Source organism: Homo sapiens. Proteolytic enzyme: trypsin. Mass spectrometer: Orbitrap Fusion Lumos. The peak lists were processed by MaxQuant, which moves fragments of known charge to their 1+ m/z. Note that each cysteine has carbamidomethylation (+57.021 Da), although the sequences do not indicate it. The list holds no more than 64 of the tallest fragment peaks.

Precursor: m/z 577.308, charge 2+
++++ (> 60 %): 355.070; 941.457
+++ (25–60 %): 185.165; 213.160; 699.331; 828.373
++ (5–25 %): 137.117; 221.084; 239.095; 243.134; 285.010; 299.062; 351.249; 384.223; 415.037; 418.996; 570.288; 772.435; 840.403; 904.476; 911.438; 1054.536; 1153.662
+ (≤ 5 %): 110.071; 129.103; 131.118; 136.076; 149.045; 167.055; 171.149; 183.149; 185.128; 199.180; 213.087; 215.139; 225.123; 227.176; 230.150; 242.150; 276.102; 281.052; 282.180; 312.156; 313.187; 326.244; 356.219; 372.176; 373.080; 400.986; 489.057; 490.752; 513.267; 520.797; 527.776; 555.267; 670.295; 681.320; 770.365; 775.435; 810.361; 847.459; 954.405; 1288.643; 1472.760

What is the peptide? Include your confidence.
VLLEEGEAQR[Label:13C(6)15N(4)] 0.99

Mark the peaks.
y_1 185.128; a_2 185.165; internal-LL-CO 199.180; b_2 213.160; internal-LE-CO 215.139; internal-LE-H2O 225.123; internal-LL 227.176; internal-LE 243.134; y_2 313.187; b_3 326.244; internal-LLE 356.219; internal-LEE 372.176; y_3 384.223; y_4 513.267; y_9^2 527.776; y_5 570.288; y_6-H2O 681.320; y_6 699.331; y_7-H2O 810.361; y_7 828.373; y_8 941.457; y_9 1054.536

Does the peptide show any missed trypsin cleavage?
The peptide contains none.

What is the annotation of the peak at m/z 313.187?
mz=313.187; ion=y_2; description=the last 2 residues (QR), charge 1+

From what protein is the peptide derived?
Ubiquitin-like protein 4A (UBL4A, P11441), residues 77 to 86.

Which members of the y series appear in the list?
y1, y2, y3, y4, y5, y6, y7, y8 and y9.